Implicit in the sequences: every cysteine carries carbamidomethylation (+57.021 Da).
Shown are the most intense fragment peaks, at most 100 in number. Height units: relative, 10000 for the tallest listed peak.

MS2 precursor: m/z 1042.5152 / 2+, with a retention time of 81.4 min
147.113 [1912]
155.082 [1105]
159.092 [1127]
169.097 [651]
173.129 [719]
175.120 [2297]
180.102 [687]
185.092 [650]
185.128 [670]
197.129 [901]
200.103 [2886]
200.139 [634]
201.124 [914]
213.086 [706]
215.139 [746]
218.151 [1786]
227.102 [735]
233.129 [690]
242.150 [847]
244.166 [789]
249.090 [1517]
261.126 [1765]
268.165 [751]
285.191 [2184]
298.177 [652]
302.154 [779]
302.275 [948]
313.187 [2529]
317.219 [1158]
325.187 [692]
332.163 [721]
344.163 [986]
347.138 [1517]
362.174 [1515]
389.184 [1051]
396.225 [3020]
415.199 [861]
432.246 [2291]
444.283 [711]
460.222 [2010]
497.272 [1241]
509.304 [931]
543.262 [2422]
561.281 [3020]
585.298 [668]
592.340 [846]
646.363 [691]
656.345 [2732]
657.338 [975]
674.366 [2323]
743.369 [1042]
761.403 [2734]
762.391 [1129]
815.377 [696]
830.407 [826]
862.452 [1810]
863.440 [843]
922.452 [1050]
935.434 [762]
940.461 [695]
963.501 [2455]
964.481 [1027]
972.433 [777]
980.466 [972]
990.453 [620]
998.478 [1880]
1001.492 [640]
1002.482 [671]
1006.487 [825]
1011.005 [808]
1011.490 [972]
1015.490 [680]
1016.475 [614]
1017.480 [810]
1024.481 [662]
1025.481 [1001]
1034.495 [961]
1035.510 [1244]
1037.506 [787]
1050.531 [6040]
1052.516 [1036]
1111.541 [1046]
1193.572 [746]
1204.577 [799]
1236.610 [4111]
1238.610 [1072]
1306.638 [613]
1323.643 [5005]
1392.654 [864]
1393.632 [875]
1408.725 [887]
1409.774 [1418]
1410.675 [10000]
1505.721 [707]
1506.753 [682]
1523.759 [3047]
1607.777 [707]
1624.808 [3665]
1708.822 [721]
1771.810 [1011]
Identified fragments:
* 147.113 = y1
* 218.151 = y2
* 317.219 = y3
* 432.246 = y4
* 761.403 = y7
* 862.452 = y8
* 963.501 = y9
* 1050.531 = y10
* 1236.610 = y11
* 762.391 = y14^2+
* 1624.808 = y15
* 200.103 = b3
* 313.187 = b4
* 460.222 = b5
* 1034.495 = b10
* 1323.643 = b13
* 1410.675 = b14
* 1523.759 = b15
* 200.139 = y2-H2O
* 201.124 = y2-NH3
* 657.338 = y6-NH3
* 1393.632 = y13-NH3
* 1506.753 = y14-NH3
* 1607.777 = y15-NH3
* 998.478 = y19-NH3^2+
* 396.225 = b5-CH4SO
* 497.272 = b6-CH4SO
* 543.262 = b6-H2O
* 656.345 = b7-H2O
* 743.369 = b8-H2O
* 830.407 = b9-H2O
* 1016.475 = b10-H2O
* 1204.577 = b12-H2O
* 1392.654 = b14-H2O
* 1505.721 = b15-H2O
* 285.191 = a4
* 185.128 = AL internal
* 197.129 = TL-H2O internal
* 215.139 = TL internal
* 242.150 = GAL internal
* 249.090 = M[+15.9949]T internal
* 261.126 = LM[+15.9949] internal
* 332.163 = ALM[+15.9949] internal
* 344.163 = LM[+15.9949]T-H2O internal
* 362.174 = LM[+15.9949]T internal
* 389.184 = GALM[+15.9949] internal
* 159.092 = W immonium
Top hit: AGALM[+15.9949]TLSSWSTTSLEDVAK
Reliability: 0.99
Modified residues: oxidation on M5
Monoisotopic mass: 2083.0143 Da
Precursor mass error: +0.7 ppm
Matched intensity: 65%
Cleavages seen: 15 of 19
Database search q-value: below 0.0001
Protein match: Glycolate Oxidase (GOX, D8LDI6)
Protein's organism: Ectocarpus siliculosus
Observed mass: 2083.016 Da

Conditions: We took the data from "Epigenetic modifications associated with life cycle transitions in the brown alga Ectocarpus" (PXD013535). Source species: Ectocarpus siliculosus. Proteolysis was carried out with trypsin. MS2 spectra: HCD, acquired on Q Exactive HF-X.